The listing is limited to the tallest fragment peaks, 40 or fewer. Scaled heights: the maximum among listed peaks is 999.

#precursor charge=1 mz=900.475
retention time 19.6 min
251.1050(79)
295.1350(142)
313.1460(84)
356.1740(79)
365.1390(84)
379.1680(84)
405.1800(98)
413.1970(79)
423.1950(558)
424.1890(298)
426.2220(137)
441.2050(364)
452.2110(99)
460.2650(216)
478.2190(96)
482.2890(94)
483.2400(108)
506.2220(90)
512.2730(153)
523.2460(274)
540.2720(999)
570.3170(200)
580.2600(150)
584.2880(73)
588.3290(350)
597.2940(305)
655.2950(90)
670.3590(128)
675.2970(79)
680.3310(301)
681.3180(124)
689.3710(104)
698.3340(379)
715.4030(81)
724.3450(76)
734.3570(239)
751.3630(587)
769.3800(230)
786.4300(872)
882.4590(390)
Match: NPTQVGTAL, probability 0.99
Modifications: none; Calculated mass: 899.4712 Da; Cleavages seen: 8 of 8; From protein: Conserved oligomeric Golgi complex subunit 5 (COG5, Q9UP83); Protein positions: 255-263; Taxon: Homo sapiens; Stretches of unproven order: none
Peak labels: 313.1460 b3, 423.1950 b4-H2O, 424.1890 b4-NH3, 441.2050 b4, 460.2650 y5, 512.2730 a5, 523.2460 b5-NH3, 540.2720 b5, 570.3170 y6-H2O, 580.2600 b6-NH3, 588.3290 y6, 597.2940 b6, 680.3310 b7-H2O, 681.3180 b7-NH3, 689.3710 y7, 698.3340 b7, 751.3630 b8-H2O, 769.3800 b8, 786.4300 y8, 882.4590 precursor-H2O

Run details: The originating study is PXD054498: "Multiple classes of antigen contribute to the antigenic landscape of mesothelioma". The sample material stems from Homo sapiens. Conditions of this sample: material: pleural effusion cells; clinical group: epithelioid malignant pleural mesothelioma; extract: HLA class I peptides (W6/32 immunoprecipitation). The experiment did not involve protease digestion of the sample. The data come from Bruker Daltonics timsTOF series.